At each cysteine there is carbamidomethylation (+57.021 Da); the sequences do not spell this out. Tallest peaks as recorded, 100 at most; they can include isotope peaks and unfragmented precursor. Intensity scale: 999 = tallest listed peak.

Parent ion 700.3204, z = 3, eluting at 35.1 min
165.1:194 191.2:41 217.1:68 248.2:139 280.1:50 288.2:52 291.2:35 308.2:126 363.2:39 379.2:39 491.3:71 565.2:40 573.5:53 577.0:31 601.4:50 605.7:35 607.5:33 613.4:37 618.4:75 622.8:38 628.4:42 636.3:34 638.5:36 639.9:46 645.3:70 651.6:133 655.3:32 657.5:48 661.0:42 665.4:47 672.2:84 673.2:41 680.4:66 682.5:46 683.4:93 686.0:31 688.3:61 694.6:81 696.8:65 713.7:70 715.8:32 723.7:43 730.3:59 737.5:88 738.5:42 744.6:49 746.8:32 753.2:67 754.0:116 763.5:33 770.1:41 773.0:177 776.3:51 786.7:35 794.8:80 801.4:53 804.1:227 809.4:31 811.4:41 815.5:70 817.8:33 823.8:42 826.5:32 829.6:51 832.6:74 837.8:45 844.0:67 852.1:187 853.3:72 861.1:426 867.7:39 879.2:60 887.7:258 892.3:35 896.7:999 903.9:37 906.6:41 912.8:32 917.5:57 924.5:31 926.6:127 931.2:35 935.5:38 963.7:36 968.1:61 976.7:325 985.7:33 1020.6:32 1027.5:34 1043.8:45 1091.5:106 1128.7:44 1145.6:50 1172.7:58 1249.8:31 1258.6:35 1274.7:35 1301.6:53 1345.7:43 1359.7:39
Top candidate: FCANTCAECRKPIGADTK
How sure: very high
Alternative assignments: none
Mods: only the fixed ones
Molecular formula: C85H139N27O29S3
Theoretical neutral mass: 2097.9394 Da
Backbone bonds with an ion: 12 of 17
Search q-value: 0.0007
Source protein: Four and a half LIM domains protein 1 (FHL1, A0A6J0V5X6)
Position in protein: 51-68
Protein's organism: Pogona vitticeps
Residues the ladder does not order: T5-C6, K11-I13, G14-A15, T17-K18
Fragment annotation:
| m/z | ion |
|---|---|
| 248.2 | y2+ |
| 363.2 | y3+ |
| 491.3 | y5+ |
| 829.6 | y8+ |
| 985.7 | y9+ |
| 1145.6 | y10+ |
| 573.5 | y10++ |
| 1274.7 | y11+ |
| 1345.7 | y12+ |
| 804.1 | y14++ |
| 861.1 | y15++ |
| 896.7 | y16++ |
| 976.7 | y17++ |
| 308.2 | b2+ |
| 379.2 | b3+ |
| 926.6 | b16++ |
| 683.4 | y7-H2O+ |
| 794.8 | y14-H2O++ |
| 852.1 | y15-H2O++ |
| 887.7 | y16-H2O++ |
| 280.1 | a2+ |
| 651.6 | y17+++ or b17+++ |
| 694.6 | precursor-H2O+++ |

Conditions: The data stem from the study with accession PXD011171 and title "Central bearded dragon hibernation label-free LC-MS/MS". The sample comes from Pogona vitticeps. The digestion used trypsin. Mass spectrometer used: Orbitrap Fusion Lumos. Expect fragment mass errors of up to 0.5 m/z.